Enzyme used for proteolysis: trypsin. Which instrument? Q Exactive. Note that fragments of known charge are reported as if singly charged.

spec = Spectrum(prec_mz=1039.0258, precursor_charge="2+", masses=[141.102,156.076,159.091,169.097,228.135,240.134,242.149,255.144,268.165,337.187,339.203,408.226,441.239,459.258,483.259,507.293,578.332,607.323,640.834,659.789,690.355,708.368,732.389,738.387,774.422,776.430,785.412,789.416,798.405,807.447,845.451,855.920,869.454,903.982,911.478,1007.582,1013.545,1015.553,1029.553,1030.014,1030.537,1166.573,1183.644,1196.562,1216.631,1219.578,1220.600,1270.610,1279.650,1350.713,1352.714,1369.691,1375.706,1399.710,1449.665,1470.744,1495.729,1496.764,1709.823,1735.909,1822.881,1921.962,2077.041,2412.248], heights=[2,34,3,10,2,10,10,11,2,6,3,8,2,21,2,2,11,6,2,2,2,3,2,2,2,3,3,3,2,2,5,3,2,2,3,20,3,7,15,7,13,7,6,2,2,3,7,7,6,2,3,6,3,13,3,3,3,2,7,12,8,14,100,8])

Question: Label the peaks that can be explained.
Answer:
156.076 → y1
242.149 → b2
255.144 → y2
483.259 → y4
607.323 → b5
690.355 → b6-H2O
708.368 → b6
789.416 → b7-H2O
798.405 → y7
807.447 → b7
911.478 → y8
1030.014 → precursor-H2O(2+)
1166.573 → b10
1270.610 → y11
1279.650 → b11
1369.691 → y12
1470.744 → y13
1495.729 → b13
1709.823 → b15
1822.881 → b16
1921.962 → b17
2077.041 → precursor

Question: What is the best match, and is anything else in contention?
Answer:
1. LQVEHTVTEEITDVDLVH - secure, 99%

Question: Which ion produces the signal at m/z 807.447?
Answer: m/z 807.447 is assigned as b7, that is, the first 7 residues (LQVEHTV), charge 1+.

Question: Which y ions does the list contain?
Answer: y1, y2, y4, y7, y8, y11, y12 and y13.

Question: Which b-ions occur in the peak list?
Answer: b2, b5, b6, b7, b10, b11, b13, b15, b16 and b17.

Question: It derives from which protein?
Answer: Pyruvate carboxylase, mitochondrial (PC, P11498), residues 329 to 346.